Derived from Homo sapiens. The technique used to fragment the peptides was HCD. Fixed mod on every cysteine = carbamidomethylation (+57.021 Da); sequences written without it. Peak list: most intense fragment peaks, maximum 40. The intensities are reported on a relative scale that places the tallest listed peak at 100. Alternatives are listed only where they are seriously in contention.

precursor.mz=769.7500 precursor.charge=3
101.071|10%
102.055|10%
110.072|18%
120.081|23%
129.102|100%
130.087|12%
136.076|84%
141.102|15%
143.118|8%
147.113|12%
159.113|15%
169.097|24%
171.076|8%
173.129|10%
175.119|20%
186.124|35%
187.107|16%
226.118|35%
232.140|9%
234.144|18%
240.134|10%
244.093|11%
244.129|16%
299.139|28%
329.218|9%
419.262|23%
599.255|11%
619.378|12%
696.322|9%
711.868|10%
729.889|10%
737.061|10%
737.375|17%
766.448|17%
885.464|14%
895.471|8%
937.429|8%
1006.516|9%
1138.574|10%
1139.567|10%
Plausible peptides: {"VSGLGEKVDVGKDQEFTVKSKG": 0.90}
Modified residues: none
Monoisotopic mass: 2306.2118 Da
Protein match: Filamin-A (FLNA, P21333)
Measured neutral mass: 2306.228 Da
Order not fixed by the main ion series: V1-S2, L4-D9, V10-K12, D13-E15, T17-V18, K19-G22
Fragment matches:
101.071|10% immonium Q
102.055|10% immonium E
110.072|18% n/a
120.081|23% immonium F
129.102|100% n/a
130.087|12% n/a
136.076|84% n/a
141.102|15% n/a
143.118|8% n/a
147.113|12% n/a
159.113|15% a2
169.097|24% b2-18
171.076|8% n/a
173.129|10% n/a
175.119|20% n/a
186.124|35% y2-18
187.107|16% b2
226.118|35% b3-18
232.140|9% n/a
234.144|18% n/a
240.134|10% n/a
244.093|11% n/a
244.129|16% b3
299.139|28% n/a
329.218|9% int. TVK
419.262|23% y4
599.255|11% n/a
619.378|12% y6
696.322|9% n/a
711.868|10% n/a
729.889|10% n/a
737.061|10% n/a
737.375|17% n/a
766.448|17% y7
885.464|14% b9
895.471|8% n/a
937.429|8% n/a
1006.516|9% y9-17
1138.574|10% y10
1139.567|10% n/a